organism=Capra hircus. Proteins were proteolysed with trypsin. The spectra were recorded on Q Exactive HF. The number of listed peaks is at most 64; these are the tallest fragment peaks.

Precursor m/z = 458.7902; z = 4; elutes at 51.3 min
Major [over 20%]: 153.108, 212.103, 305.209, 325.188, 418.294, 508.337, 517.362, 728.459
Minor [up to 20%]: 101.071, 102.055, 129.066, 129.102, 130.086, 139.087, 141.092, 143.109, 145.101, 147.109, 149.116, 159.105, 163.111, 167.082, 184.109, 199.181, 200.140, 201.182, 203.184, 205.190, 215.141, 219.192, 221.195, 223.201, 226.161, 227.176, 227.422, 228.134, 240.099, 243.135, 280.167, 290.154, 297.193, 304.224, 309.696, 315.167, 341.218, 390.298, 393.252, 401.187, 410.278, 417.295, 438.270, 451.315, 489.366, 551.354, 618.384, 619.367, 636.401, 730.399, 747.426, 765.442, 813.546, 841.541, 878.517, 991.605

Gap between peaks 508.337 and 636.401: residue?
The interval measures 128.064 and matches glutamine (Q), residue mass 128.059.

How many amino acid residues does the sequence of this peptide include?
Peptide length = 11 residues.

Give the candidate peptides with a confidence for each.
(itraq8)-IVPNILLEQGK(itraq8)
Est. probability: 0.99

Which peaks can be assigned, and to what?
418.294  b1
325.188  int PNI
517.362  b2
508.337  y2
305.209  intact tag
728.459  b4
102.055  E immonium
101.071  Q immonium
438.270  int PNIL
451.315  y1
619.367  y3-NH3
390.298  a1
841.541  b5
765.442  y4
226.161  y1^2+
878.517  y5
489.366  a2
636.401  y3
551.354  int PNILL
747.426  y4-H2O
341.218  int NIL
991.605  y6
813.546  a5
618.384  y3-H2O

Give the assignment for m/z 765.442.
The annotation at m/z 765.442 is y4, which stands for the last 4 residues (EQGK), charge 1+.

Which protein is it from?
Citrate synthase (A0A8C2SIP0), residues 480 to 490 (not unique: other genes encoding it, 5).

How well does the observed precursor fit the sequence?
Expected m/z 458.7921; deviation -4.1 ppm.